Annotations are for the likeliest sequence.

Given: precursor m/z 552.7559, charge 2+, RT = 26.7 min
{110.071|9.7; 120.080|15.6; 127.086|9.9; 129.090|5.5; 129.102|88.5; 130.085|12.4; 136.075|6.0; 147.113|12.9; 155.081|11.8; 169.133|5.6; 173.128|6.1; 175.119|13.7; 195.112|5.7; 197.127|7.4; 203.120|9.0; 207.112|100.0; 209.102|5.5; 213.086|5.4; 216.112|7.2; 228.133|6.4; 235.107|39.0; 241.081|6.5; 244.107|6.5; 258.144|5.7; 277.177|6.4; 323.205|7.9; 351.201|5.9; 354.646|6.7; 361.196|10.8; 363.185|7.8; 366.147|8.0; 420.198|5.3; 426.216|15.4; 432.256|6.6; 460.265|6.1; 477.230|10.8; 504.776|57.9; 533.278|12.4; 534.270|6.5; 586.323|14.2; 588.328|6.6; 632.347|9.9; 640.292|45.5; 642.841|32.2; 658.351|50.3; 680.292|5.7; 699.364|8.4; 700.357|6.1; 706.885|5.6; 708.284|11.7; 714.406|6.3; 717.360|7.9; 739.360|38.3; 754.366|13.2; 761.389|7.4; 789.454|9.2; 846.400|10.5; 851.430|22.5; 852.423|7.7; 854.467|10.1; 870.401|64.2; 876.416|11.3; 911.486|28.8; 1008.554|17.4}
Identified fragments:
147.113 y1
363.185 y3
477.230 y4
640.292 y5
739.360 y6
870.401 y7
235.107 b2
366.147 b3
129.102 y1-H2O
130.085 y1-NH3
258.144 y2-H2O
207.112 a2
120.080 immonium F
136.075 immonium Y
Assignment: SFMVYNSEK
Estimated probability: 99%
PTMs: none
Formula: C49H73N11O16S
Mass error: +1.4 ppm
Cleavages seen: 6 of 8
Source protein: N(4)-(beta-N-acetylglucosaminyl)-L-asparaginase (AGA, P20933)
Protein positions: 327-335
Neutral mass: 1103.497 Da
Cleavage: one end was not made by the enzyme

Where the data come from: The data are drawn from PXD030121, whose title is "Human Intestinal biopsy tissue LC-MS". Sample origin: Homo sapiens. Sample conditions: material: colon biopsy tissue; clinical group: severe ulcerative colitis; treatment: none (no infliximab history). The protease here was trypsin. Instrument: Orbitrap Exploris 480 (fragmentation by HCD).